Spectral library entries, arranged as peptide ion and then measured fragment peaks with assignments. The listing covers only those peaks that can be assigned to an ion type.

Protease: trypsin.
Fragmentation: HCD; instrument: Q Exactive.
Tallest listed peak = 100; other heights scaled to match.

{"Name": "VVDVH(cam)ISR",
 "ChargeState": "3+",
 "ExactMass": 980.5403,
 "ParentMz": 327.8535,
 "msms": [[72.081, 100.0, "immonium V"], [86.097, 41.0, "immonium L/I"], [110.071, 3.4, "immonium H"], [171.149, 13.3, "a2"], [175.118, 6.7, "y1"], [262.150, 6.5, "y2"], [285.160, 23.0, "y4++"], [308.170, 4.7, "H(cam)I internal"], [334.694, 17.5, "y5++"], [375.234, 9.8, "y3"], [392.207, 26.7, "y6++"], [441.741, 17.5, "y7++"], [569.312, 8.4, "y4"]]}
Conf.: highly likely